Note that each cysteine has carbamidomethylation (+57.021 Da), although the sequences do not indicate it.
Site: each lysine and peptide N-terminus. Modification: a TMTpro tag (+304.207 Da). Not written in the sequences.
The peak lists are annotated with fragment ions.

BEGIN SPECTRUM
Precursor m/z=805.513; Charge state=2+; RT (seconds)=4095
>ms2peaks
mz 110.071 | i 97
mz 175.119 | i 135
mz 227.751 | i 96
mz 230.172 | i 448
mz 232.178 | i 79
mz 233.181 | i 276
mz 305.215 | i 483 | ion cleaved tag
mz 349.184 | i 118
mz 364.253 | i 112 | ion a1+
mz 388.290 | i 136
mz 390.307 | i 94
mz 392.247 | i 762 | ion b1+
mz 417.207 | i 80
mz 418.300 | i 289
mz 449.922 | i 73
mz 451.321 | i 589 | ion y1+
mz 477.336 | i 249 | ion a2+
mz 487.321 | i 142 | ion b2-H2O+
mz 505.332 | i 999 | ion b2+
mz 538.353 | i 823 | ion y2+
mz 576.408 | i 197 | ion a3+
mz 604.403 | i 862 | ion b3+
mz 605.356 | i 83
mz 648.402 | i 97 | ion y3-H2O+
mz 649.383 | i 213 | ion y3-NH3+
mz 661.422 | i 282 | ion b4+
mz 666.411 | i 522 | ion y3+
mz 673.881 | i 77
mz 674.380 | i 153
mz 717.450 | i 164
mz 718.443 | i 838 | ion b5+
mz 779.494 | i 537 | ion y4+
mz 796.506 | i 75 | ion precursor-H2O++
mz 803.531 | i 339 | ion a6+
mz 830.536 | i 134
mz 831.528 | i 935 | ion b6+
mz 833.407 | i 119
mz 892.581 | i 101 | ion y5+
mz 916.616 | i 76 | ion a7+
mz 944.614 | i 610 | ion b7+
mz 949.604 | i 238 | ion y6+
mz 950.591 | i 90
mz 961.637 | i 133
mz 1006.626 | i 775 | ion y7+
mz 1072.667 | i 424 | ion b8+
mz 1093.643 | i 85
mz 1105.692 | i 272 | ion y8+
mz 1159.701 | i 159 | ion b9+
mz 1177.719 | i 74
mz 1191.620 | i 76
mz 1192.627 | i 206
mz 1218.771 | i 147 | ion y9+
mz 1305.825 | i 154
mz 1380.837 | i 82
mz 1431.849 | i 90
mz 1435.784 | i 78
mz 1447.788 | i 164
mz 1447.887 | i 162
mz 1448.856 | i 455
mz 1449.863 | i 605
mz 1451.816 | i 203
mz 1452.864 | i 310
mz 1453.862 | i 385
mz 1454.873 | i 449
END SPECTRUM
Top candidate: SLVGGLLQSK - 0.99
Cleavages seen: 9 of 9
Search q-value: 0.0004
Source protein: Nuclear pore complex protein Nup98-Nup96 (NUP98, P52948)
Location: 1043-1052
Species: Homo sapiens
Observed mass: 1609.011 Da
Order taken from the database: none

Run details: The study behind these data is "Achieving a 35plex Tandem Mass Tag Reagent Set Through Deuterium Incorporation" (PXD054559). Origin (species): Homo sapiens. The sample: material: cells. Proteolysis was carried out with trypsin. Fragmentation technique: HCD.